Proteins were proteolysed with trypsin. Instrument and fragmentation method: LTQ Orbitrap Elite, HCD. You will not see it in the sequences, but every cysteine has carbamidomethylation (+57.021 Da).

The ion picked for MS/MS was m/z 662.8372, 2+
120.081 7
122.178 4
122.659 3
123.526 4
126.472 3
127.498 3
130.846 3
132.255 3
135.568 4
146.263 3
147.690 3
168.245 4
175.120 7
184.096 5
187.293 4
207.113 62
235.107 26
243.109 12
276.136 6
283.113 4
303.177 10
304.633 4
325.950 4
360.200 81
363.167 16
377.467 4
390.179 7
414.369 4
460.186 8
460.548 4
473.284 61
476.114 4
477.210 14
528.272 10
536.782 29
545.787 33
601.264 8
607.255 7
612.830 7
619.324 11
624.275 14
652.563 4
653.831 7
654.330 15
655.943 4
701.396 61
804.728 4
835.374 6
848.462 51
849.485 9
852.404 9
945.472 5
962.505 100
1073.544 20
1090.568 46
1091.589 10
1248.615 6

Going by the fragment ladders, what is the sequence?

A precursor at m/z 662.8372 with charge 2+ means a neutral mass of 1323.660 Da.

We read the y series from the C-terminus, starting from water plus a proton (19.018):
y1 175.120: +156.102 = R
y? 303.177: +128.057 = a mass that would fit Q, or A + G
y? 360.200: +57.023 = G
y? 473.284: +113.084 = L/I
y? 701.396: +228.112 = a mass that would fit D + L/I, or E + V, or M + P
y? 848.462: +147.066 = F
y? 962.505: +114.043 = N
y? 1090.568: +128.063 = Q
Intact peptide (MH+) less the final y ion: 234.10 = a mass that would fit A + Y, or F + S, or H + P

b series (read from the N-terminus; start 1.007, a proton):
b2 235.107: +234.100 = a mass that would fit A + Y, or F + S, or H + P
b3 363.167: +128.060 = Q
b4 477.210: +114.043 = N
b5 624.275: +147.065 = F

That gives (234.100 Da)QNF(228.112 Da)LG(128.057 Da)R; these steps do not settle the rest. L stands for leucine or isoleucine, which have the same mass.

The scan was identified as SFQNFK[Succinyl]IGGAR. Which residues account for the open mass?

234.100: SF, 234.100 by calculation
228.112: K[Succinyl], 228.111 by calculation
128.057: GA, 128.059 by calculation
Peptide mass: 1323.657 Da (calculated).

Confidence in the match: 0.99
Assignments: 120.081 is Imm-F; 175.120 is y1; 207.113 is a2; 235.107 is b2; 243.109 is internal-QN; 276.136 is internal-FQ; 303.177 is y3; 360.200 is y4; 363.167 is b3; 390.179 is internal-FQN; 460.186 is b4-NH3; 473.284 is y5; 477.210 is b4; 545.787 is y9++; 607.255 is b5-NH3; 619.324 is y10++; 624.275 is b5; 653.831 is parent-H2O++; 654.330 is parent-NH3++; 701.396 is y6; 835.374 is b6-NH3; 848.462 is y7; 945.472 is y8-NH3; 962.505 is y8; 1073.544 is y9-NH3; 1090.568 is y9